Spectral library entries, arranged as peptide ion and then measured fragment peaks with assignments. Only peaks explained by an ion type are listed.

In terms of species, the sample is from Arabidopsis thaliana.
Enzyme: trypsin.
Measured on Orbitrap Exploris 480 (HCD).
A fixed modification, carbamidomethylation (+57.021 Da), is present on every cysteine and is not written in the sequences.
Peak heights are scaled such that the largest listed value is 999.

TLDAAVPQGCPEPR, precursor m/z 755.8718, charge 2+
175.12   35 [y1]
187.14   173 [a2]
215.14   50 [b2]
258.10   74 [int. DAA]
272.17   67 [y2]
330.16   113 [b3]
357.17   42 [int. DAAV]
383.18   33 [b4-H2O]
401.20   69 [b4]
454.22   126 [b5-H2O]
470.72   50 [y8²⁺]
472.23   92 [b5]
498.26   44 [y4]
553.29   35 [b6-H2O]
715.31   70 [y6]
940.42   999 [y8]
1039.48   86 [y9]
1110.52   96 [b11]
Confidence: high

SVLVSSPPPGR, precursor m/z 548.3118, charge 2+
159.11   353 [a2]
175.12   138 [y1]
187.11   470 [b2]
300.19   559 [b3]
409.21   161 [y4-NH3]
523.29   723 [y5]
610.32   273 [y6]
697.35   999 [y7]
796.44   238 [y8]
Confidence: high

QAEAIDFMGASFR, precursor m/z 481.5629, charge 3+
120.08   598 [imm F]
158.09   44 [y1-NH3]
175.12   112 [y1]
182.09   31 [b2-H2O]
183.07   34 [b2-NH3]
200.10   49 [b2]
201.08   54 [int. AE]
207.11   50 [int. SF-CO]
235.10   60 [int. SF]
272.12   26 [int. AEA]
300.15   32 [int. AID]
305.16   55 [y2-NH3]
312.11   85 [b3-NH3]
329.14   62 [b3]
382.17   72 [b4-H2O]
383.15   119 [b4-NH3]
392.19   32 [y3-NH3]
400.18   76 [b4]
409.21   125 [y3]
495.25   28 [b5-H2O]
496.23   34 [b5-NH3]
513.26   33 [b5]
519.26   27 [y5-H2O]
520.25   42 [y5-NH3]
537.27   999 [y5]
610.27   136 [b6-H2O]
628.28   103 [b6]
668.31   204 [y6]
757.34   36 [b7-H2O]
775.35   30 [b7]
815.37   34 [y7]
Confidence: high

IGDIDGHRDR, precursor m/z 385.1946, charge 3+
143.12   47 [a2]
171.11   48 [b2]
175.12   538 [y1]
312.15   114 [y5-NH3²⁺]
320.66   877 [y5²⁺]
378.18   59 [y6²⁺]
434.72   500 [y7²⁺]
492.23   112 [y8²⁺]
511.73   147 [y9-H2O²⁺]
512.23   179 [y9-NH3²⁺]
520.74   999 [y9²⁺]
623.30   78 [y5-NH3]
738.32   191 [y6-NH3]
Confidence: high

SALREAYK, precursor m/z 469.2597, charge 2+
129.10   999 [y1-H2O]
130.08   805 [y1-NH3]
131.08   436 [a2]
136.07   787 [imm Y]
147.11   874 [y1]
159.07   144 [b2]
279.15   133 [b5²⁺]
310.17   235 [y2]
314.67   66 [b6²⁺]
381.21   77 [y3]
390.22   36 [y6²⁺]
425.73   102 [y7²⁺]
428.25   103 [b4]
460.74   82 [p-NH3²⁺]
529.30   97 [a5]
557.29   230 [b5]
600.34   366 [a6]
611.31   37 [b6-NH3]
628.33   881 [b6]
666.34   94 [y5]
762.40   70 [y6-NH3]
763.40   798 [a7]
779.43   273 [y6]
791.39   874 [b7]
Confidence: high